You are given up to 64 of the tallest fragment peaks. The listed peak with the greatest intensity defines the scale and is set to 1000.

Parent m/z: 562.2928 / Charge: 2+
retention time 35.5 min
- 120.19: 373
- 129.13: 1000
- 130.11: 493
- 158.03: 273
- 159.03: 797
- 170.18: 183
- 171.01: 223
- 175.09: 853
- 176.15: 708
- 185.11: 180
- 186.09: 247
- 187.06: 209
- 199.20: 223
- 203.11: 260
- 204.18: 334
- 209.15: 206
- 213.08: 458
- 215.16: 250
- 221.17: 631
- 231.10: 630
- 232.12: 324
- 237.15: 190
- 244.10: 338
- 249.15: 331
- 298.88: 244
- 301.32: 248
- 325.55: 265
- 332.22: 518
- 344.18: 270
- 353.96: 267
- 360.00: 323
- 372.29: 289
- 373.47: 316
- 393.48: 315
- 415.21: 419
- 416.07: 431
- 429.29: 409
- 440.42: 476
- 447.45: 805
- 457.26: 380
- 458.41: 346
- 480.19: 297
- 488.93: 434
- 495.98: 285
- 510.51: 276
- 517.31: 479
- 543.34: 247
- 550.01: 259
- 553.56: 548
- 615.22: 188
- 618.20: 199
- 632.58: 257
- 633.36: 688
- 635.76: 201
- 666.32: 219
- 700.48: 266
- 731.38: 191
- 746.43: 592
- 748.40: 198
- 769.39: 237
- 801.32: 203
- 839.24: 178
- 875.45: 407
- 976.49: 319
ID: FTEIWDKGK (0.99)
Elemental formula: C53H78N12O15
Calculated mass: 1122.5710 Da
Precursor error: +0.1 ppm
Explained intensity: 36%
Bond coverage: 7 of 8
Taxon: Mycolicibacterium smegmatis
Peak labels: 129.13 is y1-H2O, 159.03 is imm(W), 186.09 is y2-H2O, 204.18 is y2, 221.17 is a2, 231.10 is b2-H2O, 249.15 is b2, 332.22 is y3, 447.45 is y4, 488.93 is y8^2+, 553.56 is p-H2O^2+, 633.36 is y5, 746.43 is y6, 875.45 is y7, 976.49 is y8

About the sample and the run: The sample under study is from Mycolicibacterium smegmatis. Conditions of this sample: material: whole cells; medium: Middlebrook 7H9; time: mid-exponential phase (OD600 0.8); genotype: nagA deletion mutant. Protein cleavage by trypsin. The mass spectrometer was Orbitrap Fusion. Expect fragment mass errors of up to 0.5 m/z.